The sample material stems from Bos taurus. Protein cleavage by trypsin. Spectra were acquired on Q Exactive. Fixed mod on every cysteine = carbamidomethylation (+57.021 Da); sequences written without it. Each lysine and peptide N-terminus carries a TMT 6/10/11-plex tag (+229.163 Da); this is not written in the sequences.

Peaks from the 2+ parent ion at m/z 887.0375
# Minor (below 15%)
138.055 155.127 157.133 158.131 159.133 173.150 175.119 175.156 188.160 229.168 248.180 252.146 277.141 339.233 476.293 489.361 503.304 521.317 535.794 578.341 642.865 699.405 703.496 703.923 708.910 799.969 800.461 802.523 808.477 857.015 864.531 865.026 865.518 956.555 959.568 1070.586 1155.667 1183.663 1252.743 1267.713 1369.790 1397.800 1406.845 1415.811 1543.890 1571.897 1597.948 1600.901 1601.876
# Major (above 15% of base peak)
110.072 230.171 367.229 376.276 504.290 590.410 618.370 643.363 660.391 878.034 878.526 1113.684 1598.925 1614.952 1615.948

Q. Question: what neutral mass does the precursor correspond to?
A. Computed: 1772.060 Da. Method: (m/z − 1.00728) × 2.

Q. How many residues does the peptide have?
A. Length: 11 residues.

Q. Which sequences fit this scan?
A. HHRPGQQITLK
Chance of being right: 0.99
Close rivals: none in contention

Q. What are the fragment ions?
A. 110.072 = imm H; 230.171 = whole tag; 339.233 = a1; 367.229 = b1; 376.276 = y1; 476.293 = a2; 489.361 = y2; 504.290 = b2; 535.794 = b7²⁺; 590.410 = y3; 642.865 = b9²⁺; 643.363 = b3-NH3; 660.391 = b3; 699.405 = b10²⁺; 703.496 = y4; 703.923 = y10²⁺; 878.034 = parent-H2O²⁺; 878.526 = parent-NH3²⁺; 1070.586 = b7; 1113.684 = y8; 1155.667 = a8; 1183.663 = b8; 1397.800 = b10; 1406.845 = y10

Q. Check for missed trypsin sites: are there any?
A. Missed sites: 0.

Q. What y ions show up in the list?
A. y1, y2, y3, y4, y8 and y10.